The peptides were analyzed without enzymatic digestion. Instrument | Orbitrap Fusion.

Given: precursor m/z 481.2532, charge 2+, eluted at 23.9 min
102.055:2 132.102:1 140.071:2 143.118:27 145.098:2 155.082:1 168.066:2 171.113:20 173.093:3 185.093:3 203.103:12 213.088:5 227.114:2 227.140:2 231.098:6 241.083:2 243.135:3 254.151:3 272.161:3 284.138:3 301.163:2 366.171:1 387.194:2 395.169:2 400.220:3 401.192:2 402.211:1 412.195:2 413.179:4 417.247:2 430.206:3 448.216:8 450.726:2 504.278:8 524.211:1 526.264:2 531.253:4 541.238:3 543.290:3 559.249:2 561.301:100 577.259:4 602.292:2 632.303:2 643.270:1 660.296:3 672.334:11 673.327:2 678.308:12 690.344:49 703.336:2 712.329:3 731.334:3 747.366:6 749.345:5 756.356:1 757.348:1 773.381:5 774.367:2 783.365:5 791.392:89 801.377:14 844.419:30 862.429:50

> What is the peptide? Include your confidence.
VATEGSREL
Reliability: 99%
Lower-ranked matches: none

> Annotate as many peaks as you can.
102.06 is imm E; 132.10 is y1; 143.12 is a2; 145.10 is AT-28 internal; 155.08 is AT-18 internal; 171.11 is b2; 173.09 is AT internal; 203.10 is TE-28 internal; 213.09 is TE-18 internal; 231.10 is TE internal; 243.14 is y2-18; 254.15 is b3-18; 272.16 is b3; 301.16 is GSR internal; 387.19 is y7-18^2; 400.22 is y3-17; 417.25 is y3; 430.21 is EGSR internal; 504.28 is y4; 543.29 is y5-18; 561.30 is y5; 672.33 is y6-18; 690.34 is y6; 773.38 is y7-18; 774.37 is y7-17; 791.39 is y7; 844.42 is y8-18; 862.43 is y8

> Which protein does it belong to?
ATP-dependent RNA helicase DHX58 (DHX58, Q96C10), residues 482 to 490.